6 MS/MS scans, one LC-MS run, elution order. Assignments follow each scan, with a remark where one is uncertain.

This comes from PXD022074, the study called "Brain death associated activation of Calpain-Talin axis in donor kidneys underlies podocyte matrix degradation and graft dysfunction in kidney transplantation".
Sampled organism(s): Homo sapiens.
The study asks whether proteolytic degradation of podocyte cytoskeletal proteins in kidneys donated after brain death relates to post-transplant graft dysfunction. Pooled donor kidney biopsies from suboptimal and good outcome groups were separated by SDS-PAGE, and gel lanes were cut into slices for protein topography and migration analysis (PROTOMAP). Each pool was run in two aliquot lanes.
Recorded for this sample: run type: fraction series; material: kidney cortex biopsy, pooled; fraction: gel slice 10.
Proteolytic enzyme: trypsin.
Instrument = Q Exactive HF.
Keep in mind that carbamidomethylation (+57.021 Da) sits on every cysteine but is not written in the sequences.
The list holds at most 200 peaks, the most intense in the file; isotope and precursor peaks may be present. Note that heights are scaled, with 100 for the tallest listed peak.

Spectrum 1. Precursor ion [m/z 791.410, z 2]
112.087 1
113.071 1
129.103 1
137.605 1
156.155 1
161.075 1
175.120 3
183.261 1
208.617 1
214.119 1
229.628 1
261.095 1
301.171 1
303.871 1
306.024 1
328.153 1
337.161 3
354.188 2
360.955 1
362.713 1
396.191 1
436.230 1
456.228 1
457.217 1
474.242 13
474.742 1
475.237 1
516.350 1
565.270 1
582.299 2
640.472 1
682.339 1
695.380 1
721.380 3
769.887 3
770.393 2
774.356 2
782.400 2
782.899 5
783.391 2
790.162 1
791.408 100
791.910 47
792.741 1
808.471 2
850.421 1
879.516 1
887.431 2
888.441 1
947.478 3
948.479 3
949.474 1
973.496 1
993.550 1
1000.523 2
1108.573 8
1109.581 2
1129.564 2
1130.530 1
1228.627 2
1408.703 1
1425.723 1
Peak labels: 175.120 is y1 +R, 474.242 is y4 +QGN, 774.356 is y7 +AND, 887.431 is y8 +I, 1000.523 is y9 +I, 1129.564 is y10 +E, 1228.627 is y11 +V, 721.380 is y13²⁺ +GR, 354.188 is b3 +(+26)-NGR, 582.299 is b5 +VE, 695.380 is b6 +I, 808.471 is b7 +I, 879.516 is b8 +A, 993.550 is b9 +N, 1108.573 is b10 +D, 456.228 is y4-H2O, 457.217 is y4-NH3, 337.161 is b3-NH3, 436.230 is b4-NH3, 565.270 is b5-NH3, 113.071 is a1, 782.400 is prec-H2O²⁺, 782.899 is prec-NH3²⁺, 791.408 is prec²⁺, 112.087 is immonium R-NH3, 791.910 is prec²⁺ M+1, 888.441 is y8 M+1, 1109.581 is b10 M+1
Possible identities:
* (+26)-NGRVEIIANDQGNR (85%)
* anything else (15%)
Intensity explained: 88%

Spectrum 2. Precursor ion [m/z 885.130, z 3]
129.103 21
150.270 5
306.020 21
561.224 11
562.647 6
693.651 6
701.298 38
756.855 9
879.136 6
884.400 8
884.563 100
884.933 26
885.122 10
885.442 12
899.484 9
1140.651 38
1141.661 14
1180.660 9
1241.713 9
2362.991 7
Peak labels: 1140.651 is y10, 1241.713 is y11 +T, 701.298 is b6, 756.855 is b14²⁺, 879.136 is prec-NH3³⁺, 1141.661 is y10 M+1
Possible identities:
* RWEGGDPGVSNQKTPTTILLTPER at M+1 (60%)
* anything else (40%)

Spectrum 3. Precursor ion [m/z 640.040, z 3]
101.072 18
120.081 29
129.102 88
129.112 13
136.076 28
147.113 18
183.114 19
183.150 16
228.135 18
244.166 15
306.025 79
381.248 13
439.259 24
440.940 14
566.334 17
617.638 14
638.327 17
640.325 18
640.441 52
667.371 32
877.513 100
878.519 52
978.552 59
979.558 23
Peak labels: 147.113 is y1 +K, 566.334 is y5, 667.371 is y6 +T, 877.513 is y8 +PI, 439.259 is y8²⁺, 978.552 is y9 +T, 228.135 is b2 +LN, 129.102 is y1-H2O, 101.072 is immonium Q, 120.081 is immonium F, 878.519 is y8 M+1, 979.558 is y9 M+1
Possible identities:
* LNQTALQAVTPITSFGKK at M+1 (85%)
* anything else (15%)
Intensity explained: 62%

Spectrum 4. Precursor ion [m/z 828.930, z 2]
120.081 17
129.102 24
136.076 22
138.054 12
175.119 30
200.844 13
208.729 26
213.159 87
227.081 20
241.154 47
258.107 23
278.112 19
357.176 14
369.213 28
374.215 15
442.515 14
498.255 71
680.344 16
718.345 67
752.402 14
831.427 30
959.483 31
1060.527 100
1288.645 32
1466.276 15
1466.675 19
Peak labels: 175.119 is y1 +R, 374.215 is y3 +AQ, 718.345 is y6 +SQE, 831.427 is y7 +L, 959.483 is y8 +Q, 1060.527 is y9 +T, 1288.645 is y11 +EV, 241.154 is b2 +(+26)-TL, 369.213 is b3 +Q, 498.255 is b4 +E, 213.159 is a2, 258.107 is int. QE, 357.176 is int. QEV
Possible identities:
* (+26)-TLQEVTQLSQEAQR (85%)
* anything else (15%)
Intensity explained: 71%

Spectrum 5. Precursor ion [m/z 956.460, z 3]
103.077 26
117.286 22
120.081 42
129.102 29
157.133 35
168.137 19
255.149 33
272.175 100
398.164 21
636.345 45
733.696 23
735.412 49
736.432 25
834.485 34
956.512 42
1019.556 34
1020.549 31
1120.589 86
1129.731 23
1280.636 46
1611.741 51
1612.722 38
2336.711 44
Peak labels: 636.345 is y5, 735.412 is y6 +V, 834.485 is y7 +V, 1019.556 is y9 +NA, 1120.589 is y10 +T, 1280.636 is y11 +C, 1611.741 is y14 +SDE, 120.081 is immonium F
Possible identities:
* ECNVLQGRWLSDECTNAVVNFLSR (90%)
Intensity explained: 43%

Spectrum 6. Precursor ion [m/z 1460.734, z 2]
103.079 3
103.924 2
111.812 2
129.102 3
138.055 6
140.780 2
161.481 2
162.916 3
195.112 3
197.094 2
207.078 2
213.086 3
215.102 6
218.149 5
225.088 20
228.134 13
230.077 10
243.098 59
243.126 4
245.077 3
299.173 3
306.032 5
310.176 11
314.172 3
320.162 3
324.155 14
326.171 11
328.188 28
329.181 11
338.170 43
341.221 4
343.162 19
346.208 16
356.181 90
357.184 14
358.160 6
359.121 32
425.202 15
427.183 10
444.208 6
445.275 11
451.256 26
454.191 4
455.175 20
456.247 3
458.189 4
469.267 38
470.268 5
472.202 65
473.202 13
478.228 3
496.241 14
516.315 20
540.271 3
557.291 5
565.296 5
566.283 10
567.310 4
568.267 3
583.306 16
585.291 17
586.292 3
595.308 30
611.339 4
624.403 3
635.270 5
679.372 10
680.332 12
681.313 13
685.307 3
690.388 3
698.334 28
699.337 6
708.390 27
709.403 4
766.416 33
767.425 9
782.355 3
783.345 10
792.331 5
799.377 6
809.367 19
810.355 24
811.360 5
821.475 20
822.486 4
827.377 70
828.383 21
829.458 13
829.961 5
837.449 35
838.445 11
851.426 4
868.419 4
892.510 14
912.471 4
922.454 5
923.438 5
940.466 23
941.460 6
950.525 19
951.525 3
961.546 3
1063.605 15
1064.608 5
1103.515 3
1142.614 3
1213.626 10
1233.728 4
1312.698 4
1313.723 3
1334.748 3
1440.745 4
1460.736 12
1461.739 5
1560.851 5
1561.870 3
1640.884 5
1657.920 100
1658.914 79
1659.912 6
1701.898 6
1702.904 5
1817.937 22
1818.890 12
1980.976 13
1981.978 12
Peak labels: 218.149 is y2 +AK, 346.208 is y3 +Q, 445.275 is y4 +V, 516.315 is y5 +A, 679.372 is y6 +Y, 766.416 is y7 +S, 837.449 is y8 +A, 950.525 is y9 +L, 1063.605 is y10 +L, 1233.728 is y12 +AV, 1334.748 is y13 +T, 1560.851 is y15 +PE, 1657.920 is y16 +P, 829.458 is y16²⁺, 1817.937 is y17 +C, 1980.976 is y18 +Y, 243.098 is b2 +(ac)-EA, 356.181 is b3 +I, 469.267 is b4 +L, 583.306 is b5 +N, 698.334 is b6 +D, 827.377 is b7 +E, 940.466 is b8 +I, 1103.515 is b9 +Y, 129.102 is y1-H2O, 329.181 is y3-NH3, 1640.884 is y16-NH3, 225.088 is b2-H2O, 338.170 is b3-H2O, 451.256 is b4-H2O, 565.296 is b5-H2O, 566.283 is b5-NH3, 680.332 is b6-H2O, 681.313 is b6-NH3, 809.367 is b7-H2O, 810.355 is b7-NH3, 922.454 is b8-H2O, 923.438 is b8-NH3, 215.102 is a2, 328.188 is a3, 799.377 is a7, 912.471 is a8, 1460.736 is prec²⁺, 195.112 is int. PP, 228.134 is int. LN, 230.077 is int. ND, 245.077 is int. DE, 299.173 is int. AVQ, 324.155 is int. PPE, 343.162 is int. LND, 358.160 is int. DEI, 359.121 is int. NDE, 425.202 is int. PPET, 456.247 is int. ILND, 472.202 is int. LNDE, 496.241 is int. PPETA, 595.308 is int. PPETAV, 611.339 is int. PETAVL, 357.184 is b3 M+1, 470.268 is b4 M+1, 473.202 is int. LNDE M+1, 699.337 is b6 M+1, 767.425 is y7 M+1, 811.360 is b7-NH3 M+1, 828.383 is b7 M+1, 829.961 is y16²⁺ M+1, 941.460 is b8 M+1, 951.525 is y9 M+1, 1064.608 is y10 M+1, 1658.914 is y16 M+1, 1659.912 is y16 M+2, 1981.978 is y18 M+1
Possible identities:
* (ac)-EAILNDEIYCPPETAVLLASYAVQAK (90%)
Intensity explained: 80%